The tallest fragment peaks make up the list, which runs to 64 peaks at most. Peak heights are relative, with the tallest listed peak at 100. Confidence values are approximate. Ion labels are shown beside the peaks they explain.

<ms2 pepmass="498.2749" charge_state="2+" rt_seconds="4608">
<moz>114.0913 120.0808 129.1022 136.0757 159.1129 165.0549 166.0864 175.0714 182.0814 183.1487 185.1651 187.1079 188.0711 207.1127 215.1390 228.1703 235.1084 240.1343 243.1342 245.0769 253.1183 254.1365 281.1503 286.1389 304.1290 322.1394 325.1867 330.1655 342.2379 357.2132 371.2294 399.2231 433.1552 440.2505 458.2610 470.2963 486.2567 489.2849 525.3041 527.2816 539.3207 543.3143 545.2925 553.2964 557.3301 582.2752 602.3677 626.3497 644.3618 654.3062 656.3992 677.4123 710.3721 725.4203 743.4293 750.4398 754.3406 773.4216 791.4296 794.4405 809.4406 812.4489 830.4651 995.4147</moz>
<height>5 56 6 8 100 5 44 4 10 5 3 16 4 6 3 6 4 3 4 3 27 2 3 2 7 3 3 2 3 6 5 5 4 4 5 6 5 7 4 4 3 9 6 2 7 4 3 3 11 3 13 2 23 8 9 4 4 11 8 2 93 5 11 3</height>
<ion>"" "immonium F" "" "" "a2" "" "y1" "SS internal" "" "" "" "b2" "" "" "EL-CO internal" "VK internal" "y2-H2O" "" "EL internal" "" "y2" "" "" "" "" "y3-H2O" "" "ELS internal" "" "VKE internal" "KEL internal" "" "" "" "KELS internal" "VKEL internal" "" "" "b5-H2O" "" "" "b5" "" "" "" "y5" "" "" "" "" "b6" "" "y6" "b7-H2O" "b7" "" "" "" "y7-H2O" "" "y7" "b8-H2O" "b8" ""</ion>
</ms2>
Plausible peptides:
#1 SVVKELSSF, 0.99
Calculated mass: 994.5335 Da
Precursor mass error: +1.7 ppm
Share of listed intensity explained: 73%
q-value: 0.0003
Protein: Breast cancer type 1 susceptibility protein (BRCA1, P38398)
Protein's organism: Homo sapiens

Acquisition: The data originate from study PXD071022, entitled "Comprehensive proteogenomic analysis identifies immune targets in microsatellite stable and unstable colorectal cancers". Species of origin: Homo sapiens. Take into account that no protease digestion was applied to these peptides. Instrument | Orbitrap Ascend.